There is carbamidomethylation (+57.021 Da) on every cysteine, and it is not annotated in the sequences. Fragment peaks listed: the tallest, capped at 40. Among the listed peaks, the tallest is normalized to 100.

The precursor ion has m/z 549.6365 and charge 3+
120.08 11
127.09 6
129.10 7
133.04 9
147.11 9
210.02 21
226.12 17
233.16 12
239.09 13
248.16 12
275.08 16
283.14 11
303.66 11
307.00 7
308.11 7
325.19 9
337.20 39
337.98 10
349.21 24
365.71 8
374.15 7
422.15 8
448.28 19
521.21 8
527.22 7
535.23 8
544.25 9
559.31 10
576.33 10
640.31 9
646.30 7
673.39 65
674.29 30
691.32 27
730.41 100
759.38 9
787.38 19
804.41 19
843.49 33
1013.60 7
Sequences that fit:
#1 LFCNVGLLGPQVTTK [near certain, 99%]
Formula: C74H123N19O21S | Share of listed intensity explained: 84% | Backbone bonds with an ion: 11 of 14 | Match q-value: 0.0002
Assigned peaks: Imm-F (120.08), y1-18 (129.10), Imm-C(cam) (133.04), y1 (147.11), internal-PQ (226.12), a2 (233.16), y2 (248.16), internal-CN (275.08), internal-GPQ (283.14), internal-FC (308.11), internal-PQV (325.19), y6(2+) (337.20), y3 (349.21), y7(2+) (365.71), internal-CNV (374.15), internal-FCN (422.15), y4 (448.28), internal-FCNV (521.21), b4 (535.23), y5-17 (559.31), y5 (576.33), y6 (673.39), b6-17 (674.29), b6 (691.32), y7 (730.41), b7-17 (787.38), b7 (804.41), y8 (843.49), y10 (1013.60)

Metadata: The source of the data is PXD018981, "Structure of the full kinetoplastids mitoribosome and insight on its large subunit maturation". Species listed for the study: Leishmania tarentolae and Trypanosoma cruzi cruzi. The sample was digested using trypsin. Instrument = Q Exactive.